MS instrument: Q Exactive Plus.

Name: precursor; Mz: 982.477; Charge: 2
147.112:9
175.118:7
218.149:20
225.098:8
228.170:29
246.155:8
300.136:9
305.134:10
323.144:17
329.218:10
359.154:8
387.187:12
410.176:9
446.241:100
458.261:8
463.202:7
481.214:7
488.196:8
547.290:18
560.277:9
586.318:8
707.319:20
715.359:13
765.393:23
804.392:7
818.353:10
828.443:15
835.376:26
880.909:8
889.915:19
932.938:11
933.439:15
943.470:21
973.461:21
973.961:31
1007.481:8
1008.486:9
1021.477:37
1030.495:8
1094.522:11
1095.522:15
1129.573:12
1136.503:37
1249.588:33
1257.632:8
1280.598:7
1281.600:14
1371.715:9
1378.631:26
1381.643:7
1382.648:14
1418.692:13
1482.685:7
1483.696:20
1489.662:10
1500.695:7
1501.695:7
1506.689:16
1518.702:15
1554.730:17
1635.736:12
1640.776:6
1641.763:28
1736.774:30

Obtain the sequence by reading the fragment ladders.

The precursor's neutral mass is 1962.939 Da, given m/z 982.477 and charge 2+.

y ladder as read from the C-terminus, with water plus a proton (19.018) as the base:
y1 147.112: +128.094 = K
y2 218.149: +71.037 = A
y4 446.241: +228.092 = possibly D + L/I, or E + V, or M + P, or N + N
y5 547.290: +101.049 = T
y6 707.319: +160.029 = C(+57.02)
y7 835.376: +128.057 = Q
y9 1021.477: +186.101 = possibly S + V
y10 1136.503: +115.026 = D
y11 1249.588: +113.085 = L/I
y12 1378.631: +129.043 = E
y13 1506.689: +128.058 = Q
y14 1635.736: +129.047 = E
y15 1736.774: +101.038 = T
Step from the final y ion to the whole peptide (MH+): 227.17 = possibly K + V

b ions: N-terminus first, starting mass one proton (1.007):
b2 228.170: +227.163 = possibly K + V
b3 329.218: +101.048 = T
b4 458.261: +129.043 = E
b5 586.318: +128.057 = Q
b6 715.359: +129.041 = E
b7 828.443: +113.084 = L/I
b8 943.470: +115.027 = D
b9 1030.495: +87.025 = S
b10 1129.573: +99.078 = V
b11 1257.632: +128.059 = Q
b13 1518.702: +261.070 = possibly C(+57.02) + T, or M(+15.99) + N

Together the steps give <227.163>TEQELDSVQC[Carbamidomethyl]T<228.092>AK, with each open stretch written as its mass. Mass does not tell L from I, so L stands for either.

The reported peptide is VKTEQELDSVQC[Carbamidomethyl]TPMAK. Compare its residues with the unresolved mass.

VK accounts for the 227.163 gap (calc. 227.163).
PM accounts for the 228.092 gap (calc. 228.093).
Whole peptide: calculated 1962.939 Da, measured 1962.939.

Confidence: 99%
Labelled peaks:
147.11 y1
218.15 y2
446.24 y4
547.29 y5
707.32 y6
835.38 y7
1021.48 y9
1136.50 y10
1249.59 y11
1378.63 y12
1506.69 y13
1635.74 y14
1736.77 y15
932.94 y16^2
228.17 b2
329.22 b3
458.26 b4
586.32 b5
715.36 b6
828.44 b7
943.47 b8
1030.50 b9
1129.57 b10
1257.63 b11
1518.70 b13
1489.66 y13-17
1500.70 b13-18
973.46 prec-18^2
973.96 prec-17^2
300.14 internal PMA
359.15 internal TEQ
488.20 internal TEQE
933.44 y16^2+i
1501.70 b13-18+i